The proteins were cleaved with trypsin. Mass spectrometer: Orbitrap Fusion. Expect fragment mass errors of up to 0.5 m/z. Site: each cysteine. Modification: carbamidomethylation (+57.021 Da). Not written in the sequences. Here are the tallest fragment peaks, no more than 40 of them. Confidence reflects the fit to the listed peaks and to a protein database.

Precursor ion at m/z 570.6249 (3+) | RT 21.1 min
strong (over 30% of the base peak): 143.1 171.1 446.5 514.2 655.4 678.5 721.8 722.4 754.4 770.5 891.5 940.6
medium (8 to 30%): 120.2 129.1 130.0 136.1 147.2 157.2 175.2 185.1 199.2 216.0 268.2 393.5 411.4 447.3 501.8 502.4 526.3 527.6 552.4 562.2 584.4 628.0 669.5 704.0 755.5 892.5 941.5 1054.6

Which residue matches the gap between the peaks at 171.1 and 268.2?
The gap comes to 97.1. The residue that fits is proline (P), residue mass 97.1.

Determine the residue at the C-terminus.
R (arginine).

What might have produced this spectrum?
VAPSTSLYHVEDVHR
Posterior probability: 99%
Alternative assignments: none

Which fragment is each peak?
175.2  y1
411.4  y3
526.3  y4
655.4  y5
754.4  y6
891.5  y7
446.5  y7^2
1054.6  y8
584.4  y9^2
628.0  y10^2
678.5  y11^2
721.8  y12^2
770.5  y13^2
514.2  y13^3
171.1  b2
268.2  b3
157.2  y1-H2O
669.5  y11-H2O^2
143.1  a2
136.1  immonium Y
755.5  y6 13C
892.5  y7 13C